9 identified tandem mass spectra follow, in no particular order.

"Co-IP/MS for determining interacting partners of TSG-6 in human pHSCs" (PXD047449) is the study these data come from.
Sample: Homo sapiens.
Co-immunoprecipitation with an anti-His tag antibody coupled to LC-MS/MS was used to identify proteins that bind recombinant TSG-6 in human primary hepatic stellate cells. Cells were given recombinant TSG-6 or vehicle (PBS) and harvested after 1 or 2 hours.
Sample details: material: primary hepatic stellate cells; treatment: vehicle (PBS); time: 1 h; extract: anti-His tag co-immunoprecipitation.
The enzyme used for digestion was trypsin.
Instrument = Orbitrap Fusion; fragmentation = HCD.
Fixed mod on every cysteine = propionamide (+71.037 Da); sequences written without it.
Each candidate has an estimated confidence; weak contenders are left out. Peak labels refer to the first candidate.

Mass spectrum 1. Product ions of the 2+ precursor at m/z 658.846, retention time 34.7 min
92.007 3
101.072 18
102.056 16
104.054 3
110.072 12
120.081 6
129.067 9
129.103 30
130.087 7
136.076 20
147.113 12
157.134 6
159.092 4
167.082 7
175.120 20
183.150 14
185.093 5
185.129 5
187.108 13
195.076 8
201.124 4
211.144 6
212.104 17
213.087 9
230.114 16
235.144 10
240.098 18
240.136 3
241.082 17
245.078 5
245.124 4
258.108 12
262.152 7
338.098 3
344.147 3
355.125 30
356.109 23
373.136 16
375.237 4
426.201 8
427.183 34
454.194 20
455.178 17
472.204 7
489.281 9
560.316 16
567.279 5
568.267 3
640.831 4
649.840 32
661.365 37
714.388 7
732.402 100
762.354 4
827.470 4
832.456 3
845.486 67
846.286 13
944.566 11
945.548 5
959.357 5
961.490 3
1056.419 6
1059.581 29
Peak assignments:
y7	732.402
y8	845.486
y6	661.365
precursor-H2O++	649.840
b3-H2O	355.125
y10	1059.581
b3-NH3	356.109
y1	175.120
b4-H2O	454.194
a1	101.072
b2-H2O	240.098
b2-NH3	241.082
b4-NH3	455.178
immonium E	102.056
b3	373.136
y5	560.316
a2	230.114
b2	258.108
y4	489.281
y2	262.152
b4	472.204
y7-H2O	714.388
internal IA-CO	157.134
internal ED	245.078
internal IA	185.129
b5-H2O	567.279
internal LS	201.124
y2-NH3	245.124
y8-H2O	827.470
y3	375.237
internal EDV	344.147
b5-NH3	568.267
First choice: QEDVIATANLSR
Assignment confidence: high

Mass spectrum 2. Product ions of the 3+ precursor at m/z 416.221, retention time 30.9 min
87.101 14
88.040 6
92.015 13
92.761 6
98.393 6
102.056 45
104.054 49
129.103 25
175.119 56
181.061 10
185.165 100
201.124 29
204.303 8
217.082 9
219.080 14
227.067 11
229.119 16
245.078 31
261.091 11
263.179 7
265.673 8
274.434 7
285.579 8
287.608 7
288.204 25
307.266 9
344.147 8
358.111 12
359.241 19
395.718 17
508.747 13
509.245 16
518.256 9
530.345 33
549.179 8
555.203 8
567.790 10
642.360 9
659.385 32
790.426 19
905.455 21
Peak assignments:
a2	185.165
y1	175.119
immonium M	104.054
immonium E	102.056
y4	530.345
y5	659.385
internal ED	245.078
internal VE-CO	201.124
y2	288.204
y7	905.455
y6	790.426
y6++	395.718
internal VE	229.119
y8-NH3++	509.245
y8-H2O++	508.747
internal ME	261.091
internal ED-H2O	227.067
y5-NH3	642.360
internal ED-CO	217.082
y4++	265.673
internal VED	344.147
immonium D	88.040
First choice: LVEDMENKIR
Assignment confidence: high

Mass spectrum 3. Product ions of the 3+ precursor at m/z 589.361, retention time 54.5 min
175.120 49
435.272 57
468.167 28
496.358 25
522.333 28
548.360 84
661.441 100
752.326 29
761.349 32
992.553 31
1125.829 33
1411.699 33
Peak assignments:
y5	661.441
y4	548.360
y3	435.272
y1	175.120
b10	992.553
b5	522.333
First choice: LPTPIAGLDNIILFLR
Assignment confidence: fairly high

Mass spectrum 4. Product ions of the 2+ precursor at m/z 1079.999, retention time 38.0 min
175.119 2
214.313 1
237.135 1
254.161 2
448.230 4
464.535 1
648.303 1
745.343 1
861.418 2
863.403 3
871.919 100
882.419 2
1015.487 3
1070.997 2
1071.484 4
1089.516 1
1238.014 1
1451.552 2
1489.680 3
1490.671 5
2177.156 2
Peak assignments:
y14++	871.919
y12 iso1	1490.671
precursor-NH3++	1071.484
y3	448.230
y14-NH3++	863.403
y12	1489.680
y17++	1015.487
y1	175.119
internal PR	254.161
y7	861.418
precursor-H2O++	1070.997
y9	1089.516
y12++	745.343
First choice: EATDPRPCEVENAVESWR
Assignment confidence: fairly high

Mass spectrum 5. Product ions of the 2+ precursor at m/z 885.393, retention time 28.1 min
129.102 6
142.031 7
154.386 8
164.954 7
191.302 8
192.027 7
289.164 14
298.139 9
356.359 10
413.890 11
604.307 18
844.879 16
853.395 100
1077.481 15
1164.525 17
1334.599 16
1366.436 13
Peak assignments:
precursor-CH4SO++	853.395
y6	604.307
y11	1164.525
y10	1077.481
y3	289.164
First choice: KGWSM[+15.9949]SEQSEESVGGR
Assignment confidence: fairly high

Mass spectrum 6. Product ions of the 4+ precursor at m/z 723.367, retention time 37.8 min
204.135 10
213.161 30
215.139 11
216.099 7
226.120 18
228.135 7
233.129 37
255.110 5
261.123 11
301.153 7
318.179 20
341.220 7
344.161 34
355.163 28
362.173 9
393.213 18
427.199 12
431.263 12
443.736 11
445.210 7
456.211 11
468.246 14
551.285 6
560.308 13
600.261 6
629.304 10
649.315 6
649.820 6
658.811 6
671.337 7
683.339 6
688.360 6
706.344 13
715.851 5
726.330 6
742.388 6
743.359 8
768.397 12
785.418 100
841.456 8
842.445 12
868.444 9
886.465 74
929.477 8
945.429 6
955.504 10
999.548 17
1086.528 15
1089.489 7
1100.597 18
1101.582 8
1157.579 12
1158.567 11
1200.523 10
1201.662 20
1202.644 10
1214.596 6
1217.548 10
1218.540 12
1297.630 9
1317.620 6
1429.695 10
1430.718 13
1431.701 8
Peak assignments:
y7	785.418
y8	886.465
internal PY-CO	233.129
internal PYT-H2O	344.161
b2	213.161
internal PQE	355.163
y3	318.179
internal PQ	226.120
y7++	393.213
y10	1100.597
y9	999.548
internal PQEI	468.246
y5	560.308
b13-H2O++	706.344
y7-NH3	768.397
b10	1157.579
y4	431.263
internal PY	261.123
internal TPQE	456.211
y8++	443.736
internal TI	215.139
y2	204.135
b8	955.504
b13	1429.695
internal PYT	362.173
b12-H2O	1297.630
b7	841.456
b3	341.220
internal TN	216.099
y3-NH3	301.153
y6-NH3	671.337
internal VQ	228.135
b12-NH3++	649.820
y6	688.360
b11	1214.596
b6	742.388
First choice: IVQTYHVNMAGTNPYTTITPQEINGK
Assignment confidence: high

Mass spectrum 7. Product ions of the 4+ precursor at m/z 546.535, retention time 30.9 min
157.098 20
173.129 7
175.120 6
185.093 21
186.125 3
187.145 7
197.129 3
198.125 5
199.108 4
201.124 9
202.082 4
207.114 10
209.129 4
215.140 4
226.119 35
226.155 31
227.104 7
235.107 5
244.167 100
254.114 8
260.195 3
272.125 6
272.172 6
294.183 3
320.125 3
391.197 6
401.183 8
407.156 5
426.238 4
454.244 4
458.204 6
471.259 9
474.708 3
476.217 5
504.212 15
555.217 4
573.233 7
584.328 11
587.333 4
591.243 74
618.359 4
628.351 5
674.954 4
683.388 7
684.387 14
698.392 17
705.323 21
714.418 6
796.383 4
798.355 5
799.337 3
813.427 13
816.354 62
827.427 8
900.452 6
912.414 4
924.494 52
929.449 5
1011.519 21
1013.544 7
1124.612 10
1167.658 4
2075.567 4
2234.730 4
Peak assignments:
y2	244.167
b6	591.243
b8	816.354
internal PQ	226.119
y2-H2O	226.155
b2	185.093
a2	157.098
internal PSFGD	504.212
y13++	684.387
y11++	584.328
internal SF-CO	207.114
internal PSTGK	471.259
internal LS	201.124
b4-H2O	401.183
b3-H2O	254.114
internal PE	227.104
internal LS-CO	173.129
b6-H2O	573.233
y7	714.418
b5-H2O	458.204
b3	272.125
internal PQ-CO	198.125
internal SF	235.107
b9	929.449
internal SFGD	407.156
b5	476.217
internal PQLS	426.238
y11	1167.658
internal PEAR	454.244
internal PE-CO	199.108
b9-NH3	912.414
internal FGD	320.125
b8-NH3	799.337
internal GK	186.125
First choice: SPSFGDPQLSPEARPSTGKPK
Assignment confidence: fairly high

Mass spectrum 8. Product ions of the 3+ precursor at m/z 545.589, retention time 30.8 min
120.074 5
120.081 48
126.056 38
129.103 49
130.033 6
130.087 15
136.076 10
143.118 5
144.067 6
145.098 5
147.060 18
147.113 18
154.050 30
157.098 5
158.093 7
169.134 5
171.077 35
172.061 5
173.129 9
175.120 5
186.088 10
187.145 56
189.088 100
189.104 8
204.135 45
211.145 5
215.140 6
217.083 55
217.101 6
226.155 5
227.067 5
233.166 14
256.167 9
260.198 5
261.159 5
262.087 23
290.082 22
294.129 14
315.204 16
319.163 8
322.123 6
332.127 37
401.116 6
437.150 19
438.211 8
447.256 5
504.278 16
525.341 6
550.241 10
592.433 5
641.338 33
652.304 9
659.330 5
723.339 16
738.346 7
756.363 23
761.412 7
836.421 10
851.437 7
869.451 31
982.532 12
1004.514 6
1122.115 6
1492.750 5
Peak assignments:
a2	189.088
b2	217.083
y1-H2O	129.103
immonium F	120.081
y2	204.135
y6	641.338
y8	869.451
internal DC-CO	262.087
y7	756.363
internal DC	290.082
internal DCF	437.150
y1	147.113
y5	504.278
y1-NH3	130.087
internal FI-CO	233.166
internal CF-CO	294.129
y9	982.532
y3	319.163
internal DHGK	438.211
y7-H2O	738.346
y8-H2O	851.437
internal CF	322.123
internal FI	261.159
y4	447.256
First choice: SEDCFILDHGKDGK
Assignment confidence: high

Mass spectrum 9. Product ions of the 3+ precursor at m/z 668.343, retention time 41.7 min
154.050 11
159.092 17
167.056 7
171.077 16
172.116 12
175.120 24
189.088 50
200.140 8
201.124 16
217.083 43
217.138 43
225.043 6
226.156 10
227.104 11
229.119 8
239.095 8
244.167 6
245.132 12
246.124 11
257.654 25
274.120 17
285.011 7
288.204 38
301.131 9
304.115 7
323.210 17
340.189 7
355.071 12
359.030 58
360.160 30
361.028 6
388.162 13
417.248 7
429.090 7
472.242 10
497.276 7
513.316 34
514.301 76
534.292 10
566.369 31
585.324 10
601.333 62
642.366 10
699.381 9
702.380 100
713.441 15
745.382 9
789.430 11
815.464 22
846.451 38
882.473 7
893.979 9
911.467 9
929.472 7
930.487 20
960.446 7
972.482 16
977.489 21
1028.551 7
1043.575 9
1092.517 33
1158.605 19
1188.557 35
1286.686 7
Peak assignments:
y6	702.380
y4	514.301
y5	601.333
a2	189.088
b2	217.083
y2	288.204
b10	1188.557
y4++	257.654
y1	175.120
y7	815.464
y8	930.487
y10	1158.605
internal SW	274.120
immonium W	159.092
internal DL-CO	201.124
internal SWN	388.162
internal PE	227.104
internal SW-CO	246.124
internal KDLD	472.242
y9	1043.575
y15++	893.979
internal WN	301.131
internal DL	229.119
b3	304.115
b8	960.446
y3	417.248
y4-NH3	497.276
internal PEL	340.189
First choice: SESWNLKDLDITSPELR
Assignment confidence: high